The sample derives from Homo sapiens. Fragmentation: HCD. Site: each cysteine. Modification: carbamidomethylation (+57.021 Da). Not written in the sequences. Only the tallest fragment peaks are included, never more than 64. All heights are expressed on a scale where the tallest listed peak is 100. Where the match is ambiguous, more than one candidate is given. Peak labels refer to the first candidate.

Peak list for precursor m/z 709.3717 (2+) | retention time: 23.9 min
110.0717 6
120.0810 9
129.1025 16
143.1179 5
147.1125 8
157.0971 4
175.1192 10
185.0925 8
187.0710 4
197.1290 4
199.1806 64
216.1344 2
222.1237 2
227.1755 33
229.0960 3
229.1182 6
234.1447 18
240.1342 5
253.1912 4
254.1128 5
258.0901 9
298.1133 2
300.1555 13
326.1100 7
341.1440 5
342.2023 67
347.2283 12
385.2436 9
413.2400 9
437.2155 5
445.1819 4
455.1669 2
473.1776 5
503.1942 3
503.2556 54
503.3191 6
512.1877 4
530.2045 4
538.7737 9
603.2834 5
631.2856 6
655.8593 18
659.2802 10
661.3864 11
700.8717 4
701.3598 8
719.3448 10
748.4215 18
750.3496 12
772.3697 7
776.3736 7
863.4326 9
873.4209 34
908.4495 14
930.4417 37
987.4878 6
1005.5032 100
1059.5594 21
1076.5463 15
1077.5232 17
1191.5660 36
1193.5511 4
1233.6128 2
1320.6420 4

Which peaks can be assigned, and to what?
- 147.1125: y1
- 234.1447: y2
- 347.2283: y3
- 503.3191: y5
- 661.3864: y7
- 748.4215: y8
- 908.4495: y9
- 1005.5032: y10
- 503.2556: y10^2
- 1076.5463: y11
- 538.7737: y11^2
- 1191.5660: y12
- 227.1755: b2
- 342.2023: b3
- 413.2400: b4
- 129.1025: y1-H2O
- 216.1344: y2-H2O
- 987.4878: y10-H2O
- 199.1806: a2
- 385.2436: a4
- 157.0971: internal GV
- 187.0710: internal DA
- 229.1182: internal LD
- 258.0901: internal PC
- 300.1555: internal LDA
- 503.1942: internal PCSGT

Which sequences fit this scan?
LLDAPCSGTGVISK (0.99)

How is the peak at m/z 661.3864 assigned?
It is y7 at m/z 661.3864: the last 7 residues (GTGVISK), charge 1+.

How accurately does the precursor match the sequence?
The error is +0.4 ppm, given a calculated m/z of 709.3714.

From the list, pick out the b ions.
b2, b3 and b4.